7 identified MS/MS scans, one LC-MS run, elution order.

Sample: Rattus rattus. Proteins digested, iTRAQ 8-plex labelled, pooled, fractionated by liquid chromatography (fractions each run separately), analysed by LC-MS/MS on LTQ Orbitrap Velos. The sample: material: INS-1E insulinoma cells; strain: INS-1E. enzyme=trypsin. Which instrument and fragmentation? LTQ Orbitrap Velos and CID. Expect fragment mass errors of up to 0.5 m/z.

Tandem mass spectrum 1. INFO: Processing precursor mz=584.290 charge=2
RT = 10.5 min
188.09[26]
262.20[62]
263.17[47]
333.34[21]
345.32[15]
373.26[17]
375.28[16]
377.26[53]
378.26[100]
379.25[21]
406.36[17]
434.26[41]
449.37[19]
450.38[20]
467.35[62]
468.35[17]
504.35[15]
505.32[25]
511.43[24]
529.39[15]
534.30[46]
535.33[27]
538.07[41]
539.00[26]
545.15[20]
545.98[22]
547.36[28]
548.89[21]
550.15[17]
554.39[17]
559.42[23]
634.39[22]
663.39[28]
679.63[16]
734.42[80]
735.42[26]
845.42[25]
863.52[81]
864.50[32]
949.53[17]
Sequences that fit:
1. [+304.2054]-EAEQAC[+57.0215]R | fairly high
Assignments:
ion	m/z
y6	734.42
y4	534.30
b1	434.26
y5	663.39
y6 iso1	735.42
b2	505.32
b3	634.39
a1 or y3	406.36

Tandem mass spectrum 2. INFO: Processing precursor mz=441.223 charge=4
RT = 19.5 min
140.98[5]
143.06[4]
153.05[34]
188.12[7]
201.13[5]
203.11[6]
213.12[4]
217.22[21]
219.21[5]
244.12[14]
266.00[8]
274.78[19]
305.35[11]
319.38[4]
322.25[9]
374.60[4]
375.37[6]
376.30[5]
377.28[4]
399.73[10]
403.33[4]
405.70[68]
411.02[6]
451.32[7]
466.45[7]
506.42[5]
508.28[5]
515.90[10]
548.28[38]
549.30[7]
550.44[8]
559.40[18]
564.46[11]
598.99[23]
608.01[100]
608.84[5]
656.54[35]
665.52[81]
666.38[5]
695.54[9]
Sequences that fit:
1. [+304.2054]-QDPSVLHTEEM[+15.9949]R | high
Assignments:
ion	m/z
y10²⁺	608.01
y11²⁺	665.52
y10³⁺	405.70
b2	548.28
b9²⁺	656.54
y10-H2O²⁺	598.99
b1²⁺ or y3-H2O²⁺	217.22
b2²⁺	274.78
y9²⁺	559.40
y2-NH3 or y7-H2O³⁺	305.35
y8²⁺	515.90
y2	322.25
y9-H2O²⁺	550.44
b2 iso1	549.30
y7²⁺	466.45
y3	451.32

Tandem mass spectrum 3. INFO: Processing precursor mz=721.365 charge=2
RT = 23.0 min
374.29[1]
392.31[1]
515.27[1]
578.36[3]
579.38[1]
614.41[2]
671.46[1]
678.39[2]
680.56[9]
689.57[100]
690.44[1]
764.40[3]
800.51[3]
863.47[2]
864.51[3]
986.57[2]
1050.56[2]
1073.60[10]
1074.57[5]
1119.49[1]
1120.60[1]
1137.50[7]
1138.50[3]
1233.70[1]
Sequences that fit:
1. [+304.2054]-SGEGEVSGLM[+15.9949]R | fairly high
Assignments:
ion	m/z
b3	578.36
b5	764.40
y8	864.51
y6	678.39
b6	863.47
b9	1120.60
b1	392.31

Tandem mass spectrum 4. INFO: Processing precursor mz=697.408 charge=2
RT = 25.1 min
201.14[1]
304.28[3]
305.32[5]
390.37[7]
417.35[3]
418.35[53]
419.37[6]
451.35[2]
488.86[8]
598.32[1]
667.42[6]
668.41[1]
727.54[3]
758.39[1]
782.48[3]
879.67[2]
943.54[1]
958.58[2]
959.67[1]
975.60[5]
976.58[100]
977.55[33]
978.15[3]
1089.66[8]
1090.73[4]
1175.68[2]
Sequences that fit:
1. [+304.2054]-IPPDSEK[+304.2054] | fairly high
2. [+304.2054]-LPPDSEK[+304.2054] | very low
I/L variants: identical fragment masses.
Assignments (best match):
ion	m/z
y6	976.58
b1	418.35
y6 iso1	977.55
y6²⁺	488.86
a1	390.37
y3	667.42
b1 iso1	419.37
y4	782.48
b4	727.54
y1	451.35
y5	879.67
y6-H2O	958.58
y3 iso1	668.41
b6	943.54
y6-H2O iso1	959.67

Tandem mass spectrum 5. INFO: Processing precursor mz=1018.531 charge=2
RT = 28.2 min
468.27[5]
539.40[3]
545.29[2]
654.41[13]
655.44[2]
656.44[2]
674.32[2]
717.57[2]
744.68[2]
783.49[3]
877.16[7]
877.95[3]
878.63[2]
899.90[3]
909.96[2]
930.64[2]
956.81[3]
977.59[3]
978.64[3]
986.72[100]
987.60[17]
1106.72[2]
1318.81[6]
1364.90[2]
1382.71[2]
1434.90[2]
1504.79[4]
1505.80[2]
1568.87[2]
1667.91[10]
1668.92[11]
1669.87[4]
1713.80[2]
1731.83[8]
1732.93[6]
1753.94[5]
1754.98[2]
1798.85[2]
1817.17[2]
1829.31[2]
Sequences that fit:
1. [+304.2054]-YADEM[+15.9949]K[+304.2054]EIQER | fairly high
Assignments:
ion	m/z
b3	654.41
b9	1732.93
b1	468.27
b4	783.49
b2	539.40
y10	1568.87
y8	1382.71
y5-H2O	656.44
y8-H2O	1364.90
b3 iso1	655.44
y4	545.29
y6	1106.72

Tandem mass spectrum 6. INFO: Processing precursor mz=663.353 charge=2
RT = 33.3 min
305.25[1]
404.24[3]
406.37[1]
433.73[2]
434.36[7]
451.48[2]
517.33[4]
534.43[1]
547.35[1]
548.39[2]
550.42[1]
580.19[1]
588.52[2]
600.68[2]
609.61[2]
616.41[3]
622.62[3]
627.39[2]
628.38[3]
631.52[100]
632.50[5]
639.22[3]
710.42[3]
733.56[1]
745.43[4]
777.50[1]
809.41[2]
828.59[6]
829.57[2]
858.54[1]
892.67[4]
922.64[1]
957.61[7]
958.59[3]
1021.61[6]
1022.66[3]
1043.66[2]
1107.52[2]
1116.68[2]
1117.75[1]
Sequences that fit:
1. [+304.2054]-EM[+15.9949]EVLGATR | fairly high
Assignments:
ion	m/z
b1	434.36
y7	745.43
y5	517.33
y6	616.41
b3	710.42
y4	404.24
b4	809.41

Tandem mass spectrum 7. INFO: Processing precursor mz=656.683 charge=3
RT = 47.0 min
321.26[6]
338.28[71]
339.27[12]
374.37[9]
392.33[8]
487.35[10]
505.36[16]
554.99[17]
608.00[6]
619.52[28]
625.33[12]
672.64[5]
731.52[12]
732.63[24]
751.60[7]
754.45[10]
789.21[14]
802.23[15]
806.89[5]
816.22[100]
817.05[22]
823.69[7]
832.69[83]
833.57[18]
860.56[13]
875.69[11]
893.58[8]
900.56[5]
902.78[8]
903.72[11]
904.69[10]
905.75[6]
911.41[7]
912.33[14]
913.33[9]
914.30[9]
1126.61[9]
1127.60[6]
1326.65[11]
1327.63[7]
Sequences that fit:
1. [+304.2054]-SLPEEVVRETGEYR | high
Assignments:
ion	m/z
b12²⁺	816.22
y2	338.28
y10²⁺	619.52
y12²⁺	732.63
y9²⁺	554.99
y8²⁺ or b2	505.36
y13²⁺	789.21
b5	860.56
y5	625.33
b4	731.52
b2-H2O	487.35
y6	754.45
b1	392.33
y7-NH3	893.58
b11²⁺	751.60
b8²⁺	608.00
y2-NH3	321.26
b12-H2O²⁺	806.89
b9²⁺	672.64